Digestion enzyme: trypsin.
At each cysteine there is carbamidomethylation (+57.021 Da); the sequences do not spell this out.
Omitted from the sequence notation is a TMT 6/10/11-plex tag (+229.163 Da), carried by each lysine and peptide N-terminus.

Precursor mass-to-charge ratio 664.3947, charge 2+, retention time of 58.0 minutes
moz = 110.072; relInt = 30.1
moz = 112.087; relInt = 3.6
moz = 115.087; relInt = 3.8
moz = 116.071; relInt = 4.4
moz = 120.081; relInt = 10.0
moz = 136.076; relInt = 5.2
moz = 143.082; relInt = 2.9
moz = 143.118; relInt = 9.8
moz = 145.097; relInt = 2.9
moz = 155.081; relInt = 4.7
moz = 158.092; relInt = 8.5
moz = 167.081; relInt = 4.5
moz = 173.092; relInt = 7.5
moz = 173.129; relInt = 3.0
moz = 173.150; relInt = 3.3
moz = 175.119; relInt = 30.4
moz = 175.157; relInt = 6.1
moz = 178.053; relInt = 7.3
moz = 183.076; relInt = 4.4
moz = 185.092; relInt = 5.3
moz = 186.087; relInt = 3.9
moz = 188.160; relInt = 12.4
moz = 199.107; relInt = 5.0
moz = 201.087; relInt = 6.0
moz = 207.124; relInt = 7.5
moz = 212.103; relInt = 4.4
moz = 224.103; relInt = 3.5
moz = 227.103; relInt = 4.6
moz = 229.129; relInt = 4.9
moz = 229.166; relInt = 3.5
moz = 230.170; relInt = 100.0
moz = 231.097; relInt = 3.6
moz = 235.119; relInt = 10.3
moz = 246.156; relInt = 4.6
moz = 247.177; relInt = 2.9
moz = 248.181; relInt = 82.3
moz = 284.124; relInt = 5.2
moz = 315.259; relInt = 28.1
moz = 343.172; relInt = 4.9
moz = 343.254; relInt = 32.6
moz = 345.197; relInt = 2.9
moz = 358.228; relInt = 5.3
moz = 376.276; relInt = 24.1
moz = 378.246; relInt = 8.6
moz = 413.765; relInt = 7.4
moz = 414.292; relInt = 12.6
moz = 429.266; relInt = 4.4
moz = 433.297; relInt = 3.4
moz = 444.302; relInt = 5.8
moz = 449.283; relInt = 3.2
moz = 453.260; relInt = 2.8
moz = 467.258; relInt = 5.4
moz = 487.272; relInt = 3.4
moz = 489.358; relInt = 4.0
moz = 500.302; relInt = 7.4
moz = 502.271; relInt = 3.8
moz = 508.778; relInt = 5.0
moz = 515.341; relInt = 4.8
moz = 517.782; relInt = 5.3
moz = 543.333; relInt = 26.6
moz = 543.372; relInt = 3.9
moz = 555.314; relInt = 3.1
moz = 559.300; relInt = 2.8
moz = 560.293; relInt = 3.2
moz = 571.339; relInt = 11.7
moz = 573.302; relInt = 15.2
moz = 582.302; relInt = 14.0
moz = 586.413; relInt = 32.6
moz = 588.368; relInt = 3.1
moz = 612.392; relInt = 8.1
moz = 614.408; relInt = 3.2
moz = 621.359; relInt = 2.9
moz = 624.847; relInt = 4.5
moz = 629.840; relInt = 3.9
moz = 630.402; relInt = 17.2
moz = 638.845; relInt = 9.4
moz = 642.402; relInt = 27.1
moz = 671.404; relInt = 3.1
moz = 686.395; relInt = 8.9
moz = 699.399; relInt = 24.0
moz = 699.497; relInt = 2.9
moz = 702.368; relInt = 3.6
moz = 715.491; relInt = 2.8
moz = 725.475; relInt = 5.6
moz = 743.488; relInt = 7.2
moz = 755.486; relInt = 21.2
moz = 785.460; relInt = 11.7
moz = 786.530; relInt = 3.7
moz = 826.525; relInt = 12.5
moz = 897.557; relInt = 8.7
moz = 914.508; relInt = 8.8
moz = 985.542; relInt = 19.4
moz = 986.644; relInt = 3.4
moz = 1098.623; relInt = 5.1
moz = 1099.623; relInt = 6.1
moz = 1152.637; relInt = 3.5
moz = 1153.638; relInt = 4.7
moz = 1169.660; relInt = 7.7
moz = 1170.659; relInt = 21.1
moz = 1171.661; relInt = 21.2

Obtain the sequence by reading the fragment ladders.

The precursor's neutral mass is 1326.775 Da, given m/z 664.3947 and charge 2+.

With water plus a proton (19.018) as the starting point, the y ladder from the C-terminus reads:
y1 175.119: +156.101 = R
y2 246.156: +71.037 = A
y(n) 502.271: +256.115 = a mass that would fit Q + Q
y(n) 686.395: +184.124 = perhaps A + L/I (order unknown)
y(n) 785.460: +99.065 = V
y(n) 914.508: +129.048 = E
y(n) 985.542: +71.034 = A
What remains between the final y ion and the whole peptide (MH+)? 342.24 = L/I with the terminal +229.16

Take a proton (1.007) as the start and read the b series from the N-terminus:
b1 343.254: +342.247 = L/I with the terminal +229.16
b2 414.292: +71.038 = A
b3 543.333: +129.041 = E
b4 642.402: +99.069 = V
b5 755.486: +113.084 = L/I
b6 826.525: +71.039 = A
b7 897.557: +71.032 = A

Across the two ladders, b 897.557 to the complement of y 246.156: 185.08 = perhaps A + N, or G + Q (order unknown)

Result: LAEVLAA[185.08 Da]AR, incomplete where a mass is shown. Each L may be isoleucine.

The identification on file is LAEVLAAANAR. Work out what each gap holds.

- AN: calculated 185.080, observed 185.08
Peptide mass: 1326.782 Da (calculated).

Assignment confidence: 0.90
Marked peaks: 230.170 (intact tag), 343.254 (b1), 175.119 (y1), 315.259 (a1), 642.402 (b4), 543.333 (b3), 755.486 (b5), 985.542 (y10), 414.292 (b2), 826.525 (b6), 785.460 (y8), 686.395 (y7), 914.508 (y9), 897.557 (b7), 158.092 (y1-NH3), 229.129 (y2-NH3), 343.172 (y3-NH3), 515.341 (a3), 246.156 (y2), 502.271 (y5), 112.087 (immonium R-NH3), 614.408 (a4)